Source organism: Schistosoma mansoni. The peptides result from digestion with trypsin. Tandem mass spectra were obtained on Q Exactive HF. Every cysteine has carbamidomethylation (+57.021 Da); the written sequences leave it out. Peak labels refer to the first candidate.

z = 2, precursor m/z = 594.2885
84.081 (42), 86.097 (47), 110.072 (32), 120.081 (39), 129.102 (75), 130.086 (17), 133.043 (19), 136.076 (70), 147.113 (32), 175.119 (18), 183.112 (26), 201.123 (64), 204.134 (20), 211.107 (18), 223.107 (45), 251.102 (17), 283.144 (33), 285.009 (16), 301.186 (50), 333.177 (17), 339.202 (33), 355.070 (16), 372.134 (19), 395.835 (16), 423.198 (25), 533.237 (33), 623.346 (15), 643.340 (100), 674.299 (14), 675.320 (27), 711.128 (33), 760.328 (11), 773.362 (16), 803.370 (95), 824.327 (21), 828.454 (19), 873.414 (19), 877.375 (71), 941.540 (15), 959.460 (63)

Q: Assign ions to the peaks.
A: y1 +K (147.11), y3 +AD (333.18), y6 +PNV (643.34), y7 +C (803.37), y9 +GV (959.46), y1-H2O (129.10), y1-NH3 (130.09), b2-H2O (211.11), a2 (201.12), internal CPN (372.13), imm K-NH3 (84.08), imm C(cam) (133.04)

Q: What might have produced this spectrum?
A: EVGVCPNVADK
Chance of being right: 99%